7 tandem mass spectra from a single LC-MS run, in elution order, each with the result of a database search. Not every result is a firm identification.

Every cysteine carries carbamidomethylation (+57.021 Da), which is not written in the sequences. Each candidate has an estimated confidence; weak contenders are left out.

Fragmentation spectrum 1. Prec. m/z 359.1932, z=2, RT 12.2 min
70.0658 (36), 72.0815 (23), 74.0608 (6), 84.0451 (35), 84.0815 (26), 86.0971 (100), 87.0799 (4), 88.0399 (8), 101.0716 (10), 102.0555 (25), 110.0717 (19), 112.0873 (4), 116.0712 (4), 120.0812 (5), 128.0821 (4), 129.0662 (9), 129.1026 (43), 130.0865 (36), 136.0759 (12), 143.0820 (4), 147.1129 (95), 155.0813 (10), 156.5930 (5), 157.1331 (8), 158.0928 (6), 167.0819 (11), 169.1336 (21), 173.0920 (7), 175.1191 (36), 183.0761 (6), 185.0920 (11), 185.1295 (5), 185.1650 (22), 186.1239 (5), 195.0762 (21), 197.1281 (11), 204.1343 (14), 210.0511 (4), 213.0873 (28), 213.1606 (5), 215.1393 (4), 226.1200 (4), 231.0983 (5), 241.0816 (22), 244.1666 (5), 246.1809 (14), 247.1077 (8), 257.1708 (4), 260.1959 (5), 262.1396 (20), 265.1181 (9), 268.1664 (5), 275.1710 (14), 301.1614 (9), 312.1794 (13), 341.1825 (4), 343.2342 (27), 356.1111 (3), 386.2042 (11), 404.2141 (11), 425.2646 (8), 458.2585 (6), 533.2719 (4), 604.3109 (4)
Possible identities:
1. EAIEAGK - favoured
Interpreted peaks:
70.0658 36 unknown
72.0815 23 unknown
74.0608 6 unknown
84.0451 35 Imm-E-H2O
84.0815 26 Imm-K-NH3
86.0971 100 Imm-L/I
87.0799 4 unknown
88.0399 8 unknown
101.0716 10 unknown
102.0555 25 a1
110.0717 19 unknown
112.0873 4 unknown
116.0712 4 unknown
120.0812 5 unknown
128.0821 4 unknown
129.0662 9 unknown
129.1026 43 y1-H2O
130.0865 36 y1-NH3
136.0759 12 unknown
143.0820 4 unknown
147.1129 95 y1
155.0813 10 unknown
156.5930 5 unknown
157.1331 8 unknown
158.0928 6 unknown
167.0819 11 unknown
169.1336 21 unknown
173.0920 7 a2
175.1191 36 unknown
183.0761 6 b2-H2O
185.0920 11 unknown
185.1295 5 unknown
185.1650 22 unknown
186.1239 5 y2-H2O
195.0762 21 unknown
197.1281 11 unknown
204.1343 14 y2
210.0511 4 unknown
213.0873 28 unknown
213.1606 5 unknown
215.1393 4 unknown
226.1200 4 unknown
231.0983 5 unknown
241.0816 22 unknown
244.1666 5 unknown
246.1809 14 unknown
247.1077 8 unknown
257.1708 4 unknown
260.1959 5 unknown
262.1396 20 unknown
265.1181 9 unknown
268.1664 5 unknown
275.1710 14 y3
301.1614 9 unknown
312.1794 13 unknown
341.1825 4 unknown
343.2342 27 unknown
356.1111 3 unknown
386.2042 11 y4-H2O
404.2141 11 y4
425.2646 8 unknown
458.2585 6 unknown
533.2719 4 unknown
604.3109 4 unknown

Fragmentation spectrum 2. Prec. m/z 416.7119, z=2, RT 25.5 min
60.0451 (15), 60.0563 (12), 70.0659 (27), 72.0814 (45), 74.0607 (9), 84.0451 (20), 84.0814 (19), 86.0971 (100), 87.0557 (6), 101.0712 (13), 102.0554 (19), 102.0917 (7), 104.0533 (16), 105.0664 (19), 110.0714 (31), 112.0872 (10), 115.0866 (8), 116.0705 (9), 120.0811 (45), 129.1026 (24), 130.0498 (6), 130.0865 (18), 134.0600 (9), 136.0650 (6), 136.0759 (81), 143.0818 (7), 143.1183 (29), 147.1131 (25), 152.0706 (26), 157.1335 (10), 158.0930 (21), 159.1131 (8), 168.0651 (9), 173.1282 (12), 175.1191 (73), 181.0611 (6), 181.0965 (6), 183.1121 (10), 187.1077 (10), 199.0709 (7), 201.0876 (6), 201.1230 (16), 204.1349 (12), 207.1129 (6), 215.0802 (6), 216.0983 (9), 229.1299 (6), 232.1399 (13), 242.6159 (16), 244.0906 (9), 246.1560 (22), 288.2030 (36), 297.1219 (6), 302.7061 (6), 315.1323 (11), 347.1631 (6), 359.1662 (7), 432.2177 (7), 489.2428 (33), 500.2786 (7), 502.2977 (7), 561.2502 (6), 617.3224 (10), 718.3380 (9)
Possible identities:
1. SQDVDLR - uncertain
Interpreted peaks:
60.0451 15 a1
60.0563 12 unknown
70.0659 27 unknown
72.0814 45 Imm-V
74.0607 9 unknown
84.0451 20 Imm-Q-NH3
84.0814 19 unknown
86.0971 100 Imm-L/I
87.0557 6 unknown
101.0712 13 Imm-Q
102.0554 19 unknown
102.0917 7 unknown
104.0533 16 unknown
105.0664 19 unknown
110.0714 31 unknown
112.0872 10 Imm-R-NH3
115.0866 8 unknown
116.0705 9 unknown
120.0811 45 unknown
129.1026 24 unknown
130.0498 6 unknown
130.0865 18 unknown
134.0600 9 unknown
136.0650 6 unknown
136.0759 81 unknown
143.0818 7 unknown
143.1183 29 unknown
147.1131 25 unknown
152.0706 26 unknown
157.1335 10 unknown
158.0930 21 y1-NH3
159.1131 8 unknown
168.0651 9 unknown
173.1282 12 unknown
175.1191 73 y1
181.0611 6 unknown
181.0965 6 unknown
183.1121 10 unknown
187.1077 10 unknown
199.0709 7 b2-NH3
201.0876 6 unknown
201.1230 16 unknown
204.1349 12 unknown
207.1129 6 unknown
215.0802 6 unknown
216.0983 9 b2
229.1299 6 unknown
232.1399 13 unknown
242.6159 16 unknown
244.0906 9 unknown
246.1560 22 unknown
288.2030 36 y2
297.1219 6 unknown
302.7061 6 unknown
315.1323 11 unknown
347.1631 6 unknown
359.1662 7 unknown
432.2177 7 unknown
489.2428 33 unknown
500.2786 7 unknown
502.2977 7 y4
561.2502 6 unknown
617.3224 10 y5
718.3380 9 unknown

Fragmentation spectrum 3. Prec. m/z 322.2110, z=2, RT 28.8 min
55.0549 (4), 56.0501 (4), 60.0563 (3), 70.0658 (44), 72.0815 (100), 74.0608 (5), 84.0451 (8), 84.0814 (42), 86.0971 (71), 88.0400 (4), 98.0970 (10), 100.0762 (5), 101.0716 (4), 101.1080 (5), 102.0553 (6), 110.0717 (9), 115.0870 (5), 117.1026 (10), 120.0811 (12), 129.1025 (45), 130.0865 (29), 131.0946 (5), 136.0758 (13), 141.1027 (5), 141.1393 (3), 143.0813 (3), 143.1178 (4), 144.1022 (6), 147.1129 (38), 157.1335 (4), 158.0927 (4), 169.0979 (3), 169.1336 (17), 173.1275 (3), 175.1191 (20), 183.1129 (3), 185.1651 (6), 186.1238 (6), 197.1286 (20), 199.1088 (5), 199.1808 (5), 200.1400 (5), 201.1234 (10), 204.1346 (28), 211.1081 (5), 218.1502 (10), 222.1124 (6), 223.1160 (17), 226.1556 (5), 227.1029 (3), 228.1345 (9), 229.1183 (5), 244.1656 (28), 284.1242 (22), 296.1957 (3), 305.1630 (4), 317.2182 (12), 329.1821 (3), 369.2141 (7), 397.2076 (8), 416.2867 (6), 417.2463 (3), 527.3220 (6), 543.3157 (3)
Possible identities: no reliable match

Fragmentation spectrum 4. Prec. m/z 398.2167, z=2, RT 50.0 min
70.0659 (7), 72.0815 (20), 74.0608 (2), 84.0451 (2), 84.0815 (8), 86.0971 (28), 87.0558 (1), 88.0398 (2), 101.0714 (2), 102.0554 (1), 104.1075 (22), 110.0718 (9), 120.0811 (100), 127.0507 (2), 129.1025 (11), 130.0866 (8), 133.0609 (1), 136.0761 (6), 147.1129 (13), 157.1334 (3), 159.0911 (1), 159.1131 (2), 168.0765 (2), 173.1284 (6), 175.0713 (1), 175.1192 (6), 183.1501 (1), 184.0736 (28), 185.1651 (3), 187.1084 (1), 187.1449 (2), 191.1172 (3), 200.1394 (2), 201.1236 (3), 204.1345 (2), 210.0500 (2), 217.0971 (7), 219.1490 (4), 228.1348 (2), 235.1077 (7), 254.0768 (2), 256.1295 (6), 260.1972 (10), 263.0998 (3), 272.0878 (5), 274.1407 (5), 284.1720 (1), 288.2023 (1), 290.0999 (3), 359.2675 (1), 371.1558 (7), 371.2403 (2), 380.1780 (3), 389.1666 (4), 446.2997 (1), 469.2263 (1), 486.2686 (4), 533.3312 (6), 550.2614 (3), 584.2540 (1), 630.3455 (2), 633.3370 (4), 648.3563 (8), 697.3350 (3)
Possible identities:
1. FDSSVIK - probable
Interpreted peaks:
70.0659 7 unknown
72.0815 20 Imm-V
74.0608 2 unknown
84.0451 2 unknown
84.0815 8 Imm-K-NH3
86.0971 28 Imm-L/I
87.0558 1 unknown
88.0398 2 Imm-D
101.0714 2 unknown
102.0554 1 unknown
104.1075 22 unknown
110.0718 9 unknown
120.0811 100 Imm-F
127.0507 2 unknown
129.1025 11 y1-H2O
130.0866 8 y1-NH3
133.0609 1 unknown
136.0761 6 unknown
147.1129 13 y1
157.1334 3 unknown
159.0911 1 unknown
159.1131 2 internal-SV-CO
168.0765 2 unknown
173.1284 6 unknown
175.0713 1 internal-SS
175.1192 6 unknown
183.1501 1 unknown
184.0736 28 unknown
185.1651 3 unknown
187.1084 1 internal-SV
187.1449 2 unknown
191.1172 3 unknown
200.1394 2 unknown
201.1236 3 unknown
204.1345 2 unknown
210.0500 2 unknown
217.0971 7 unknown
219.1490 4 unknown
228.1348 2 unknown
235.1077 7 a2
254.0768 2 unknown
256.1295 6 internal-SSV-H2O
260.1972 10 y2
263.0998 3 b2
272.0878 5 internal-DSS-H2O
274.1407 5 internal-SSV
284.1720 1 unknown
288.2023 1 unknown
290.0999 3 internal-DSS
359.2675 1 y3
371.1558 7 unknown
371.2403 2 unknown
380.1780 3 unknown
389.1666 4 internal-DSSV
446.2997 1 y4
469.2263 1 unknown
486.2686 4 unknown
533.3312 6 y5
550.2614 3 unknown
584.2540 1 unknown
630.3455 2 y6-H2O
633.3370 4 unknown
648.3563 8 y6
697.3350 3 unknown

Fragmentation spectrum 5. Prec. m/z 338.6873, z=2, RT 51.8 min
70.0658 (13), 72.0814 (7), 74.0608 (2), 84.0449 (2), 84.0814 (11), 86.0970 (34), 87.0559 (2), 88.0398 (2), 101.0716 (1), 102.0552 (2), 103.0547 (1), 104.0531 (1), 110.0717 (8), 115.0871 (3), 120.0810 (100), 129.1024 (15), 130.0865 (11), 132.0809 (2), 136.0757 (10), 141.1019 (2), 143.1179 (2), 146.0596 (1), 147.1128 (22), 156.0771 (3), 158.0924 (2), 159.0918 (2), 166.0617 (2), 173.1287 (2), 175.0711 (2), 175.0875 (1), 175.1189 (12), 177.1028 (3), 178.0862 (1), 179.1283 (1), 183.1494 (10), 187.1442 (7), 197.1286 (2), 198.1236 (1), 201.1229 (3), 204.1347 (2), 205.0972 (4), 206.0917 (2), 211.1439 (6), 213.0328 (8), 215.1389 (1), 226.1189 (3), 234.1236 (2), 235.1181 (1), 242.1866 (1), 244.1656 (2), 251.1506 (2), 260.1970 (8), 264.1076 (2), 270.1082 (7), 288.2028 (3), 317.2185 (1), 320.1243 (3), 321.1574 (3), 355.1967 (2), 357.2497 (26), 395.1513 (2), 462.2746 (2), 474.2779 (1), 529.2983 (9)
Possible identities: unidentified

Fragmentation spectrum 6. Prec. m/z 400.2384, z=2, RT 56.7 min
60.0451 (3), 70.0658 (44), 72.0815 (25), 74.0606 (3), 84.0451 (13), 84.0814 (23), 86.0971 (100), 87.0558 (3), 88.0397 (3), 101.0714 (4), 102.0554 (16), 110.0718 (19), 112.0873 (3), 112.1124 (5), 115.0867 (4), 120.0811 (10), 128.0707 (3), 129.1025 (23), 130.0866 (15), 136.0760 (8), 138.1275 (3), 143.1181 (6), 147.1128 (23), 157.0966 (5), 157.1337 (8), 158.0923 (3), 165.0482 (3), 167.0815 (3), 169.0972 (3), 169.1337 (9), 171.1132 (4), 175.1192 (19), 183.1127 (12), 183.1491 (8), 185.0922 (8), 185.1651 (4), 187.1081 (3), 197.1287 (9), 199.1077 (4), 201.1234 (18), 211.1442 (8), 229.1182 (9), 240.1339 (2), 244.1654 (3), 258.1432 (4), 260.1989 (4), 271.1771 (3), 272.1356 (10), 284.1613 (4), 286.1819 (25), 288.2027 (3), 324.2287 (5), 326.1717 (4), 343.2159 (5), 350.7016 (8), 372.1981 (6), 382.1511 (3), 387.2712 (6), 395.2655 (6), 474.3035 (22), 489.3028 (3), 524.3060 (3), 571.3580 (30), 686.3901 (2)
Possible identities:
1. IDPSVIR - probable
2. IDPSVLR - outside chance
I/L variants: identical fragment masses.
Interpreted peaks for the leading candidate:
60.0451 3 Imm-S
70.0658 44 Imm-P
72.0815 25 Imm-V
74.0606 3 unknown
84.0451 13 unknown
84.0814 23 unknown
86.0971 100 Imm-L/I
87.0558 3 unknown
88.0397 3 Imm-D
101.0714 4 unknown
102.0554 16 unknown
110.0718 19 unknown
112.0873 3 Imm-R-NH3
112.1124 5 unknown
115.0867 4 unknown
120.0811 10 unknown
128.0707 3 unknown
129.1025 23 unknown
130.0866 15 unknown
136.0760 8 unknown
138.1275 3 unknown
143.1181 6 unknown
147.1128 23 unknown
157.0966 5 internal-PS-CO
157.1337 8 unknown
158.0923 3 y1-NH3
165.0482 3 unknown
167.0815 3 internal-PS-H2O
169.0972 3 internal-SV-H2O
169.1337 9 unknown
171.1132 4 unknown
175.1192 19 y1
183.1127 12 unknown
183.1491 8 unknown
185.0922 8 internal-PS
185.1651 4 unknown
187.1081 3 internal-SV
197.1287 9 unknown
199.1077 4 unknown
201.1234 18 a2
211.1442 8 unknown
229.1182 9 b2
240.1339 2 unknown
244.1654 3 unknown
258.1432 4 unknown
260.1989 4 unknown
271.1771 3 y2-NH3
272.1356 10 unknown
284.1613 4 internal-PSV
286.1819 25 y5++
288.2027 3 y2
324.2287 5 unknown
326.1717 4 b3
343.2159 5 unknown
350.7016 8 unknown
372.1981 6 unknown
382.1511 3 unknown
387.2712 6 y3
395.2655 6 unknown
474.3035 22 y4
489.3028 3 unknown
524.3060 3 unknown
571.3580 30 y5
686.3901 2 y6

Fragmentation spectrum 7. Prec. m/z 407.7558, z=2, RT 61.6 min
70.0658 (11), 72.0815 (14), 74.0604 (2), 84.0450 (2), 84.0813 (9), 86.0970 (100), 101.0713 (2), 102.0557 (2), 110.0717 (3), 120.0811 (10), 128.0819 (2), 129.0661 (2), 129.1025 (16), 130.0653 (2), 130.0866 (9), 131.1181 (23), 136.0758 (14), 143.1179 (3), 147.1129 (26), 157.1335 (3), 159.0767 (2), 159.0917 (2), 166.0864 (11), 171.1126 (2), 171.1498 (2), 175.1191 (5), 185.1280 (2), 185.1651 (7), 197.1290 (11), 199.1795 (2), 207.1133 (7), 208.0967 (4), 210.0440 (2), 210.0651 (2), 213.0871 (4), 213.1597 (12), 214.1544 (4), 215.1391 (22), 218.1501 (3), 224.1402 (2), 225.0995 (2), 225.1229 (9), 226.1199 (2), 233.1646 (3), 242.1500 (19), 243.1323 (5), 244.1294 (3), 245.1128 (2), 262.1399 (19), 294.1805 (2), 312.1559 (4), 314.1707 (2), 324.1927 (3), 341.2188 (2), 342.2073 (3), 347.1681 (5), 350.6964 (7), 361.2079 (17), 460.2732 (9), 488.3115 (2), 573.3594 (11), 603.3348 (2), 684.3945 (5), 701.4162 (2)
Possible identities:
1. LQIVVDK - probable
Interpreted peaks:
70.0658 11 unknown
72.0815 14 Imm-V
74.0604 2 unknown
84.0450 2 Imm-Q-NH3
84.0813 9 Imm-K-NH3
86.0970 100 Imm-L/I
101.0713 2 Imm-Q
102.0557 2 unknown
110.0717 3 unknown
120.0811 10 unknown
128.0819 2 unknown
129.0661 2 unknown
129.1025 16 y1-H2O
130.0653 2 unknown
130.0866 9 y1-NH3
131.1181 23 unknown
136.0758 14 unknown
143.1179 3 unknown
147.1129 26 y1
157.1335 3 unknown
159.0767 2 unknown
159.0917 2 unknown
166.0864 11 unknown
171.1126 2 unknown
171.1498 2 unknown
175.1191 5 unknown
185.1280 2 unknown
185.1651 7 internal-IV-CO
197.1290 11 unknown
199.1795 2 unknown
207.1133 7 unknown
208.0967 4 unknown
210.0440 2 unknown
210.0651 2 unknown
213.0871 4 unknown
213.1597 12 internal-IV
214.1544 4 a2
215.1391 22 unknown
218.1501 3 unknown
224.1402 2 b2-H2O
225.0995 2 unknown
225.1229 9 b2-NH3
226.1199 2 unknown
233.1646 3 unknown
242.1500 19 b2
243.1323 5 unknown
244.1294 3 y2-H2O
245.1128 2 y2-NH3
262.1399 19 y2
294.1805 2 unknown
312.1559 4 unknown
314.1707 2 internal-VVD
324.1927 3 unknown
341.2188 2 internal-QIV
342.2073 3 y6-H2O++
347.1681 5 unknown
350.6964 7 unknown
361.2079 17 y3
460.2732 9 y4
488.3115 2 unknown
573.3594 11 y5
603.3348 2 unknown
684.3945 5 y6-NH3
701.4162 2 y6

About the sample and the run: Species listed for the study: Caenorhabditis elegans and Homo sapiens. Proteins were digested with trypsin. Instrument: Q Exactive HF (fragmentation by HCD).